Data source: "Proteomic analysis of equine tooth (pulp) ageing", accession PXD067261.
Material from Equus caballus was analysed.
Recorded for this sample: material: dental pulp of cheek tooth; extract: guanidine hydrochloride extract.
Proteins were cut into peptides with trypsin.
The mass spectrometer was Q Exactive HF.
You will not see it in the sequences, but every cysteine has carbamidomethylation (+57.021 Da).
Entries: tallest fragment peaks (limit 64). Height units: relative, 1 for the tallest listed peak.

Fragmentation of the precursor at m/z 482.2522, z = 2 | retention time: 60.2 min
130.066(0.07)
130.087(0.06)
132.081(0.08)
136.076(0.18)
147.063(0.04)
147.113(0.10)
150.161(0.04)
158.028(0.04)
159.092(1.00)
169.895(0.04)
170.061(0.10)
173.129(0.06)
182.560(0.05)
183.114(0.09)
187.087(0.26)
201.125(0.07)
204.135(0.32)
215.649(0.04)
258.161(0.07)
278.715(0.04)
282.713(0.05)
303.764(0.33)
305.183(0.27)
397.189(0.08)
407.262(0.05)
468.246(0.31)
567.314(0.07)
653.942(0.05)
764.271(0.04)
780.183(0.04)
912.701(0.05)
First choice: (pyro)-QVWVYTGK (confidence 0.99)
Chemical formula: C47H66N10O12; Explained intensity: 61%; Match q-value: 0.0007
Ions assigned: imm. W (159.09), y2 (204.14), y4 (468.25), y3 (305.18), imm. Y (136.08), y1 (147.11), a2 (183.11), b3 (397.19), y5 (567.31), y1-NH3 (130.09)